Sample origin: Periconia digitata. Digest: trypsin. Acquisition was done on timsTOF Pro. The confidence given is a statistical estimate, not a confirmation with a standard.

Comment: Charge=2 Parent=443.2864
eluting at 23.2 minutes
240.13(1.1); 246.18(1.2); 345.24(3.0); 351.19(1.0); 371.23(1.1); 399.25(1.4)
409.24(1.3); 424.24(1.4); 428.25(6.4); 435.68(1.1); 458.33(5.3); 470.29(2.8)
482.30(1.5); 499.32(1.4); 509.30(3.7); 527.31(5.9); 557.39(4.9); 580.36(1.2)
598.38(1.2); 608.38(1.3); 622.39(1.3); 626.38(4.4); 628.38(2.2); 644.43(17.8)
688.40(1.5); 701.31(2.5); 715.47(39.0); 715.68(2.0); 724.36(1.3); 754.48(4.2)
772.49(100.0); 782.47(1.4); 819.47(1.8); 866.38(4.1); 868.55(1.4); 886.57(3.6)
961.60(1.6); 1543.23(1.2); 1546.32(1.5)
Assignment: LGASVLVVK
Assignment confidence: 0.99
Mods: none; Mass error: -12.7 ppm; Intensity explained: 77%; Backbone bonds with an ion: 7 of 8; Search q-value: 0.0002; Source protein: Cation/H+ exchanger transmembrane domain-containing protein (PDIGIT_LOCUS10879, A0A9W4ULA0)
What each peak is:
* 246.18 = y2
* 345.24 = y3
* 458.33 = y4
* 557.39 = y5
* 644.43 = y6
* 715.47 = y7
* 772.49 = y8
* 428.25 = b5
* 754.48 = y8-H2O
* 622.39 = b7-H2O
* 371.23 = internal ASVL
* 399.25 = internal SVLV